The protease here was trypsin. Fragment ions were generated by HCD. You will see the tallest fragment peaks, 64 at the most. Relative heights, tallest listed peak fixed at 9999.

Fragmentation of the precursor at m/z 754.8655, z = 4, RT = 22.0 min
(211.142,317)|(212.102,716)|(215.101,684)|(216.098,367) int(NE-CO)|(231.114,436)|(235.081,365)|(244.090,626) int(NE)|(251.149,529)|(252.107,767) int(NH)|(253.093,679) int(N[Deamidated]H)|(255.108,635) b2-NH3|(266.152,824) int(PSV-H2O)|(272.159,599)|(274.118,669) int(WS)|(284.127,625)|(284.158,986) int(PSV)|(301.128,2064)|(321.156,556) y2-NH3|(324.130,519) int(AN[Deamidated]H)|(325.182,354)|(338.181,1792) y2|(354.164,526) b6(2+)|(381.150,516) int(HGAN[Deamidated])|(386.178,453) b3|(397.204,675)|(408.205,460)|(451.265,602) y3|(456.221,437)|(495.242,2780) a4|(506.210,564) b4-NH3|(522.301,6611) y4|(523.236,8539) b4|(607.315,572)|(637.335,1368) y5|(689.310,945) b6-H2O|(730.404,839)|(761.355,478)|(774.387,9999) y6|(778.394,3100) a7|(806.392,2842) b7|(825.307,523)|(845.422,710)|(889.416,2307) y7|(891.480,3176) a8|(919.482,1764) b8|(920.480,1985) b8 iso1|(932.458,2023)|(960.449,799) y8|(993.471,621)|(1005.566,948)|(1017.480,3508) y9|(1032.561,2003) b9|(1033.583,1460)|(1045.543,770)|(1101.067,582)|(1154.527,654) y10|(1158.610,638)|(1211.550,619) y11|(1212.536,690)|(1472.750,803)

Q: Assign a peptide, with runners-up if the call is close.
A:
- DRNHPSVIIWSLGNESGHGAN[Deamidated]HDALYR [near certain, 99%]

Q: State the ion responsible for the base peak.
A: You are looking at y6 at m/z 774.387, which corresponds to the last 6 residues (HDALYR), charge 1+.

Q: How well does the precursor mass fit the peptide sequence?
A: With a calculated m/z of 754.8657, the error comes to -0.2 ppm.